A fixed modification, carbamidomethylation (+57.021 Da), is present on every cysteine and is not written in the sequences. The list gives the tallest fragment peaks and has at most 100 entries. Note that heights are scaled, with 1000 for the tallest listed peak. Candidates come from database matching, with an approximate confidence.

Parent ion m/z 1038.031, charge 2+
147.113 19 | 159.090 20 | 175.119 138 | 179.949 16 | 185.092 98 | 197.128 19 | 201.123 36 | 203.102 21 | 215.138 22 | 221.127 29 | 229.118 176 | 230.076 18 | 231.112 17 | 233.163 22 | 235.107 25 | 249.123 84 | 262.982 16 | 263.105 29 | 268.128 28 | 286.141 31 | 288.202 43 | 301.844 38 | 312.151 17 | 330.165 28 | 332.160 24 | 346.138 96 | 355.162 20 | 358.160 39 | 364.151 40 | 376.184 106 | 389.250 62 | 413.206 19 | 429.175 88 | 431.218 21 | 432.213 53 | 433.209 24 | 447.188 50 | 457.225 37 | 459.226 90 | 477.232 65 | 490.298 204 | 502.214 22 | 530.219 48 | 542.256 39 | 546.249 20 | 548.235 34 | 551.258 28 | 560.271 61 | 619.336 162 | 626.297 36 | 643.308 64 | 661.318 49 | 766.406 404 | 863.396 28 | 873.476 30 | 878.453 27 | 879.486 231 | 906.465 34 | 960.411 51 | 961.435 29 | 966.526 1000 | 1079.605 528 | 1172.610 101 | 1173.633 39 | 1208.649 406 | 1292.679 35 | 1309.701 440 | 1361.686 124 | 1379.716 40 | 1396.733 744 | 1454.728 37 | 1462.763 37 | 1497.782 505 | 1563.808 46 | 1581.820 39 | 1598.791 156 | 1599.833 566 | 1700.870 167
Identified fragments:
175.119	y1 +R
288.202	y2 +I
389.250	y3 +T
490.298	y4 +T
619.336	y5 +E
766.406	y6 +F
879.486	y7 +L
966.526	y8 +S
1079.605	y9 +I
1208.649	y10 +E
1309.701	y11 +T
1396.733	y12 +S
1497.782	y13 +T
229.118	b2 +ID
376.184	b3 +F
477.232	b4 +T
1292.679	y11-NH3
1379.716	y12-NH3
1581.820	y14-NH3
459.226	b4-H2O
560.271	b5-H2O
661.318	b6-H2O
201.123	a2
185.092	internal TT-H2O
197.128	internal TI-H2O
203.102	internal TT
215.138	internal TI
221.127	internal FT-CO
231.112	internal FT-H2O
249.123	internal FT
330.165	internal EIS
346.138	internal DFT-H2O
364.151	internal DFT
Likeliest peptide: IDFTTTSTEISLFETTIR (prob. 99%)
Chemical formula: C92H147N21O33; Theoretical neutral mass: 2074.0470 Da; Precursor neutral mass: 2074.047 Da; Order not fixed by the main ion series: I1-D2

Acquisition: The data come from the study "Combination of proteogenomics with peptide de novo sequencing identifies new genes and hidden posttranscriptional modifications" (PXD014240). The sample derives from Sordaria macrospora. Sample conditions: strain: R19027 (wild type); genotype: wild type; genome: PRJNA391581; material: mycelium; time: 7 days; medium: BMM liquid medium; method: trypsin digestion, pH 8. Enzyme: trypsin.